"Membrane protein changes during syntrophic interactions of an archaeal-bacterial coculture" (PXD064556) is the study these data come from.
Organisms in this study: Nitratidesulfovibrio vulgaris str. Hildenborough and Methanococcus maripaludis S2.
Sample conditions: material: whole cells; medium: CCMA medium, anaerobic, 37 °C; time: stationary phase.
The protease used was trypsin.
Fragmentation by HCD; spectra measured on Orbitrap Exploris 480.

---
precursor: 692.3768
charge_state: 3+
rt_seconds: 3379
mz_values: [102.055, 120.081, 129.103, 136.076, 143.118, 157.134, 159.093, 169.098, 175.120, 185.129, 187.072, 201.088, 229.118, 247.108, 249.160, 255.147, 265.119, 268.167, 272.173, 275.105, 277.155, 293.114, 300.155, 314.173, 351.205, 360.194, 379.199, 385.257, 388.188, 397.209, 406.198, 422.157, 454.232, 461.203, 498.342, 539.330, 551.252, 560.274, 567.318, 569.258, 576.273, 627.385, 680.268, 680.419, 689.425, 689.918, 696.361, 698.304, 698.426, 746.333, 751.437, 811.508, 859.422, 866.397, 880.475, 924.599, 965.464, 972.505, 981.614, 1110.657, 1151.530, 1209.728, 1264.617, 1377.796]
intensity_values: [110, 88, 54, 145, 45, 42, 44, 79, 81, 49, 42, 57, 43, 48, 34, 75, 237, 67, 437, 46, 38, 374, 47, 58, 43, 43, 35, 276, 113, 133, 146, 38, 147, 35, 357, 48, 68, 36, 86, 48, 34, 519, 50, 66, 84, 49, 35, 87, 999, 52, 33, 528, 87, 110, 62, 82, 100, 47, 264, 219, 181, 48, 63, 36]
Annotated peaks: y1 = 175.120, y2 = 272.173, y3 = 385.257, y4 = 498.342, y5 = 627.385, y6 = 698.426, y7 = 811.508, y8 = 924.599, y9 = 981.614, y10 = 1110.657, y11 = 1209.728, b2 = 293.114, b3 = 406.198, b4 = 569.258, b5 = 698.304, b7 = 866.397, b8 = 965.464, b10 = 1151.530, b11 = 1264.617, y2-NH3 = 255.147, y6-H2O = 680.419, b2-H2O = 275.105, b3-H2O = 388.188, b4-H2O = 551.252, a1 = 102.055, a2 = 265.119, internal LA-CO = 157.134, internal PA = 169.098, internal LA = 185.129, internal EG = 187.072, internal AE = 201.088, internal VE = 229.118, internal YI-CO = 249.160, internal PAV = 268.167, internal YI = 277.155, internal AVE = 300.155, internal LAE = 314.173, internal EPAV = 397.209, internal PAVEG = 454.232, internal YEPA = 461.203, internal PAVEGL = 567.318, imm Y = 136.076
Sequence: EYIYEPAVEGLLAELLPR [0.99]
Modifications: none
Formula: C97H151N21O29
Share of listed intensity explained: 86%
Stretches of unproven order: E1-Y2, P6-A7